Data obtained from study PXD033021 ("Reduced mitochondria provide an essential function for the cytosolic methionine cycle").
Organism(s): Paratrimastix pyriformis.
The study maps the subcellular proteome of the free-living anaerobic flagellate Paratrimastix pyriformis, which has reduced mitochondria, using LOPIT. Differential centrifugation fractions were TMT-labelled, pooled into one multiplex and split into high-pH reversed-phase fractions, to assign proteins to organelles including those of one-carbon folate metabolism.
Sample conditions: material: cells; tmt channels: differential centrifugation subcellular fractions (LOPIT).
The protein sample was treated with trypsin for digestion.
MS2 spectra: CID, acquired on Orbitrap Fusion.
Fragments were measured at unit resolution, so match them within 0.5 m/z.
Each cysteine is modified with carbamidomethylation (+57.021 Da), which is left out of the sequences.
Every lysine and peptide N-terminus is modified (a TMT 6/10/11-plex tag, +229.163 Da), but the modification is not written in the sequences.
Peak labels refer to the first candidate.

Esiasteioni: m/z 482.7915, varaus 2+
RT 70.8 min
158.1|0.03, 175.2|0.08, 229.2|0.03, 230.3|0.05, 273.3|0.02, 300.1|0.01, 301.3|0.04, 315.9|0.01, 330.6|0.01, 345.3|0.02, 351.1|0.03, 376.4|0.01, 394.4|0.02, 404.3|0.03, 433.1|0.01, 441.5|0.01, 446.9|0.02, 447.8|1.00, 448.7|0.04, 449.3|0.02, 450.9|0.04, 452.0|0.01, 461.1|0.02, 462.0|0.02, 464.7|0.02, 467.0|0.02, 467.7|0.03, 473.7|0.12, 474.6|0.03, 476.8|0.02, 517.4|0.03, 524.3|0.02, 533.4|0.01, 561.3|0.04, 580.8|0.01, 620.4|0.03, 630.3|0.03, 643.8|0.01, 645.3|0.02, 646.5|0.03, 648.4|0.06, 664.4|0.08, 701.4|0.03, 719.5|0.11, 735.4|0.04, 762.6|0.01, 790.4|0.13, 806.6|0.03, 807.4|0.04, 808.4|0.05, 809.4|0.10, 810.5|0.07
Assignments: [(175.2, "y1 +R"), (404.3, "y4 +SAA"), (517.4, "y5 +L"), (664.4, "y6 +F"), (301.3, "b1 +A"), (561.3, "b3 +FL"), (648.4, "b4 +S"), (719.5, "b5 +A"), (790.4, "b6 +A"), (158.1, "y1-NH3"), (229.2, "y2-NH3"), (701.4, "b5-H2O"), (273.3, "a1"), (620.4, "a4"), (473.7, "precursor-H2O^2+")]
Peptide matches:
* AFLSAAR | almost certain
Elemental formula: C41[13C]4H74N11[15N]O11
Monoisotopic mass: 963.5705 Da
Precursor mass error: -2.1 ppm
Share of listed intensity explained: 30%
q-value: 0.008
Measured neutral mass: 963.568 Da